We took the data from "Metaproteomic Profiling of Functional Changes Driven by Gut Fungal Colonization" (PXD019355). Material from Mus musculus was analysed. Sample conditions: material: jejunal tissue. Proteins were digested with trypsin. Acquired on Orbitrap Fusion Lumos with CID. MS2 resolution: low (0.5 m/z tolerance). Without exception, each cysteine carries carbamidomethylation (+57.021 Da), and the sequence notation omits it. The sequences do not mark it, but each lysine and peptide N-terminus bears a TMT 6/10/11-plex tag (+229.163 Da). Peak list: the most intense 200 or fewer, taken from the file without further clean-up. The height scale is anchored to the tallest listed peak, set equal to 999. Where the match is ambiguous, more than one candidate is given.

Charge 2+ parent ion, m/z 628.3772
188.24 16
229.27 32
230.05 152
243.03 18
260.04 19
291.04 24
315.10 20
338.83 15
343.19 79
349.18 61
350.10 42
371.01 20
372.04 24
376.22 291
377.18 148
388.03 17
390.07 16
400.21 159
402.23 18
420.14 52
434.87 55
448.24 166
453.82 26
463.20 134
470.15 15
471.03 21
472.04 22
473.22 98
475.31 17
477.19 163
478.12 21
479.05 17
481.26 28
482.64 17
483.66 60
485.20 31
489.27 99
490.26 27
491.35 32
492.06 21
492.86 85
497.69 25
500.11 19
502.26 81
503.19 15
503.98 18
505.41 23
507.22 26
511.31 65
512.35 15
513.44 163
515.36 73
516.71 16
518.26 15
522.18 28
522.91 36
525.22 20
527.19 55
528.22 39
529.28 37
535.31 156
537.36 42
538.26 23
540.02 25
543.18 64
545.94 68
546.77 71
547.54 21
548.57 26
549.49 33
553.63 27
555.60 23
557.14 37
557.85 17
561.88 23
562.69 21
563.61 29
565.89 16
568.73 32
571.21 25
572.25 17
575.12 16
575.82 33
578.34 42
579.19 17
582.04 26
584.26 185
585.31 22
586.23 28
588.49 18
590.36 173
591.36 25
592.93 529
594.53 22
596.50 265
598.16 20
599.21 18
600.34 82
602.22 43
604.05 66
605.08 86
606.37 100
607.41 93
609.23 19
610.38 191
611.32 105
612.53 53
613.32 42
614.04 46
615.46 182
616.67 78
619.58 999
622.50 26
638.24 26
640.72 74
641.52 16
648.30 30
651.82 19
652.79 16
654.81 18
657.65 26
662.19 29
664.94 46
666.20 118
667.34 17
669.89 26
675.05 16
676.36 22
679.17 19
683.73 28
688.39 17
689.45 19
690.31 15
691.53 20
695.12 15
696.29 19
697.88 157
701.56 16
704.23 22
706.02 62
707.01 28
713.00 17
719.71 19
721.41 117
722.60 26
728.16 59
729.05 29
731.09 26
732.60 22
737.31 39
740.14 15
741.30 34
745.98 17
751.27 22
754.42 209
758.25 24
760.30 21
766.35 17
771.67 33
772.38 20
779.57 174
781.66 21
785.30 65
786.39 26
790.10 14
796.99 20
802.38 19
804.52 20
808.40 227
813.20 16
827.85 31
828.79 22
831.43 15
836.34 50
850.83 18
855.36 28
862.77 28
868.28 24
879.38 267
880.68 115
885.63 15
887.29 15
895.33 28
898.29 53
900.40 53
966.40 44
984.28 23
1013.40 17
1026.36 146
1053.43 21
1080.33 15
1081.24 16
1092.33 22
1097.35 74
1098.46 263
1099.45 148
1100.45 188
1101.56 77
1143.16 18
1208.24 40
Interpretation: FASMLTK
ID confidence: 99%
Close rivals: none close
PTMs: only the fixed ones
Chemical formula: C52[13C]8H100N10[15N]2O14S
Theoretical neutral mass: 1254.7412 Da
Precursor mass error: -1.1 ppm
Intensity explained: 26%
Cleavages seen: 6 of 6
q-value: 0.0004
Protein match: Caspase-6 (Casp6, O08738)
Cleavage: one end was not made by the enzyme
Order not fixed by the main ion series: none
Labelled peaks:
349.18 → a1
376.22 → y1
377.18 → b1
448.24 → b2
477.19 → y2
478.12 → y2 isotope
507.22 → a3
535.31 → b3
590.36 → y3
591.36 → y3 isotope
619.58 → precursor-H2O(2+)
648.30 → b4-H2O
666.20 → b4
667.34 → b4 isotope
721.41 → y4
722.60 → y4 isotope
808.40 → y5
879.38 → y6